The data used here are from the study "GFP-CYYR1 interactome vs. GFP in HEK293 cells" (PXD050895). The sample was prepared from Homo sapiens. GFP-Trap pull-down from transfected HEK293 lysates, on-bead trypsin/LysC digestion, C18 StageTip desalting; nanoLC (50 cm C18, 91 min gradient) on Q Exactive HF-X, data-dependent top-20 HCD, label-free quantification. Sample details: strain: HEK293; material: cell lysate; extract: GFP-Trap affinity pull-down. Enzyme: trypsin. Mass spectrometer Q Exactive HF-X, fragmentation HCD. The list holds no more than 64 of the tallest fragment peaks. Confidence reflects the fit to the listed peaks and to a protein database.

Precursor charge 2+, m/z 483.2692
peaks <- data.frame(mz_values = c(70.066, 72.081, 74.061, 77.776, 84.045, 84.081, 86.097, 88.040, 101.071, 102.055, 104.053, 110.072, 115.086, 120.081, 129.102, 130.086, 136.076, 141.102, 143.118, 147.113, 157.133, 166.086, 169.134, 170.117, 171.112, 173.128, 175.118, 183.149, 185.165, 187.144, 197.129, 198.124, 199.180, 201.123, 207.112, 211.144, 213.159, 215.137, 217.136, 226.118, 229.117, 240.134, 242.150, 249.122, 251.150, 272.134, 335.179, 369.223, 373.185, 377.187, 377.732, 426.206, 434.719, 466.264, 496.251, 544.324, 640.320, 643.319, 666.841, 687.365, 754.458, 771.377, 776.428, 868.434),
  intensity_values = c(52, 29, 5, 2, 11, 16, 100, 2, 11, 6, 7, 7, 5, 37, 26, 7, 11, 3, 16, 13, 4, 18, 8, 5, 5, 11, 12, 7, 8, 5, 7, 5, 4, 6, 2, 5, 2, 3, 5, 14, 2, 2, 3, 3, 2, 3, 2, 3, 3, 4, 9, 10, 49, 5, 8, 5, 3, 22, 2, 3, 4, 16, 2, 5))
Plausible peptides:
1. KELQTSIF | 90%
Modifications: none; Chemical formula: C44H72N10O14; Intensity explained: 31%; Protein: ER membrane protein complex subunit 3 (EMC3, Q9P0I2); Residues: 254-261; Protein's organism: Homo sapiens; Order not fixed by the main ion series: K1-S6
Fragment ions: 86.097 Imm-L/I, 120.081 Imm-F, 166.086 y1, 84.081 Imm-K-NH3, 84.045 Imm-E-H2O, 101.071 Imm-Q, 102.055 Imm-E, 74.061 Imm-T, 687.365 b6, 240.134 b2-H2O, 335.179 b6-H2O^2
Probable co-eluting peptide: VPQFSFSR, 2+, precursor 484.25. Ions: 175.118 y1, 197.129 b2, 496.251 y4, 643.319 y5, 771.377 y6, 868.434 y7